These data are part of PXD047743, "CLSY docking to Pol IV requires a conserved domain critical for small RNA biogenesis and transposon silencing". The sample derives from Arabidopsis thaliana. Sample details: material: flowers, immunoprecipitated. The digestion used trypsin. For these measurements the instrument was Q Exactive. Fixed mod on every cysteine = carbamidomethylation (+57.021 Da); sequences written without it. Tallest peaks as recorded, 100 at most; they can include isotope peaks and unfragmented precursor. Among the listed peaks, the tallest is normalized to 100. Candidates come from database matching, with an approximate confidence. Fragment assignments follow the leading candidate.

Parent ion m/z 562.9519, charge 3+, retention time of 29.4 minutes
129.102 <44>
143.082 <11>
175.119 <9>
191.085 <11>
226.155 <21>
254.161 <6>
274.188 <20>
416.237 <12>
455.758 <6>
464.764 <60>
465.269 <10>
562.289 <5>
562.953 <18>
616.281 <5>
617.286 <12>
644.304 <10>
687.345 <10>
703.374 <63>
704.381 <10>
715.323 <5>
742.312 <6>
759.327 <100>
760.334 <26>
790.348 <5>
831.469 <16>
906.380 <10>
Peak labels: 175.119 y1; 274.188 y2; 703.374 y6; 831.469 y7; 416.237 y7^2; 464.764 y8^2; 254.161 b2; 644.304 b6; 759.327 b7; 455.758 y8-18^2; 562.953 precursor^3; 226.155 PK internal; 465.269 y8^2 13C; 704.381 y6 13C; 760.334 b7 13C
Possible peptides:
* RPSSTDDPKSNVEVR	near certain
Modified residues: none
Elemental formula: C68H115N23O27
Theoretical neutral mass: 1685.8333 Da
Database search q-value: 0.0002
Observed mass: 1685.834 Da